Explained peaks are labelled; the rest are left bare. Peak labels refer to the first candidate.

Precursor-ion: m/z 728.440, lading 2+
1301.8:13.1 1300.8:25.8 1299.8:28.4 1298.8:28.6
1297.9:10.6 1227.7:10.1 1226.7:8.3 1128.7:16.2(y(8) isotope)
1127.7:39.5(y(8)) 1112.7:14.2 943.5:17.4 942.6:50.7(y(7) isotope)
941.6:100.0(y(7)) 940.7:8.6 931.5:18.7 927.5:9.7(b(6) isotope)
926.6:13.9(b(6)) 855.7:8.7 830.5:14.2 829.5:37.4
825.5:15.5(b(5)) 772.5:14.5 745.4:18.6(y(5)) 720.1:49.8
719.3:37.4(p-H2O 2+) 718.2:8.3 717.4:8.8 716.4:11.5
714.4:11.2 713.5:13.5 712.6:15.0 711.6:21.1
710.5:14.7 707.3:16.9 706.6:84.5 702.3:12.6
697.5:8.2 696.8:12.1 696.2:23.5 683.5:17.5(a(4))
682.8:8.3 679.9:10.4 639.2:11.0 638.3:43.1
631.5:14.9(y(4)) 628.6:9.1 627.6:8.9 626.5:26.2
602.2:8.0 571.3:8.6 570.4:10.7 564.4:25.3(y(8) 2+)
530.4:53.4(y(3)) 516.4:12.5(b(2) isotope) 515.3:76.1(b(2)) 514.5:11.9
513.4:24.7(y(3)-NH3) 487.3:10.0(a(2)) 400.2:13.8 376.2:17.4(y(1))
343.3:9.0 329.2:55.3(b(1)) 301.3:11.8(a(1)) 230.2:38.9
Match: [TMT6plex]-VWPVNTPGK[TMT6plex] - 0.99
Modified residues: a TMT 6/10/11-plex tag on the N-terminus and a TMT 6/10/11-plex tag on K9
Elemental formula: C63[13C]8H112N14[15N]2O16
Explained intensity: 44%
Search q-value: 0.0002
Protein: CWF19-like protein 2 (CWF19L2, Q2TBE0)
Order not shown by the fragments: P3-V4, P7-G8

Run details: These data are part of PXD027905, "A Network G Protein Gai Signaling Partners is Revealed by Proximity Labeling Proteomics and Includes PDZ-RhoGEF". Derived from Homo sapiens. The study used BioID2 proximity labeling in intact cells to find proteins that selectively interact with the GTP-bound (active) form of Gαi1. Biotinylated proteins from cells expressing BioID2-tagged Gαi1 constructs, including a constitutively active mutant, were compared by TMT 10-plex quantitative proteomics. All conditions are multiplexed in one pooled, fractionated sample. The protease used was trypsin. Note that the data were acquired on Orbitrap Fusion with CID fragmentation. MS2 resolution: low (0.5 m/z tolerance).